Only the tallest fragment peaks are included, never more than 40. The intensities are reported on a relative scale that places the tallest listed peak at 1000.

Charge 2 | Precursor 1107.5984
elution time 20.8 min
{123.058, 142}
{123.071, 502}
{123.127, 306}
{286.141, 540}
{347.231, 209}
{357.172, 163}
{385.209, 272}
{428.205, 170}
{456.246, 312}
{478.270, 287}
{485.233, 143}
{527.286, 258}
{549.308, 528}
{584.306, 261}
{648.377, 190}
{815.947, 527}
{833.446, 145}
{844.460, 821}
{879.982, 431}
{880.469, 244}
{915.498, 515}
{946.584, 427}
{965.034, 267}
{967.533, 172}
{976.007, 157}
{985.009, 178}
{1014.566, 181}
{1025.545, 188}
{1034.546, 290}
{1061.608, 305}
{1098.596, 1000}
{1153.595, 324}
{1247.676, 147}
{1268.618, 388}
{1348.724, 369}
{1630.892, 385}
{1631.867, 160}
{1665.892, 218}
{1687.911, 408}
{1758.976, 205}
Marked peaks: 347.231 -> y3+, 478.270 -> y4+, 549.308 -> y5+, 648.377 -> y6+, 946.584 -> y9+, 1061.608 -> y10+, 1247.676 -> y12+, 1348.724 -> y13+, 1630.892 -> y16+, 815.947 -> y16++, 1687.911 -> y17+, 844.460 -> y17++, 1758.976 -> y18+, 879.982 -> y18++, 915.498 -> y19++, 965.034 -> y20++, 1014.566 -> y21++, 286.141 -> b3+, 385.209 -> b4+, 456.246 -> b5+, 527.286 -> b6+, 584.306 -> b7+, 967.533 -> b11+, 1153.595 -> b13+, 1268.618 -> b14+, 1665.892 -> b18+, 833.446 -> b18++, 985.009 -> b21++, 1034.546 -> b22++, 976.007 -> b21-H2O++, 1025.545 -> b22-H2O++, 1098.596 -> prec-H2O++
Possible identities:
  GEVVAAGPGKTADDGKLVAMTVK, 99%
Monoisotopic mass: 2213.1726 Da | Precursor mass error: +4.4 ppm | Intensity explained: 86% | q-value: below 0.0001

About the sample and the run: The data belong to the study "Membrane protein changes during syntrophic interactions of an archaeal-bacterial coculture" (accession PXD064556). The study covers Nitratidesulfovibrio vulgaris str. Hildenborough and Methanococcus maripaludis S2. Sample conditions: material: whole cells; medium: CCMA medium, anaerobic, 37 °C; time: stationary phase. Proteins were subjected to digestion with trypsin. Instrument: Orbitrap Exploris 480; fragmentation: HCD.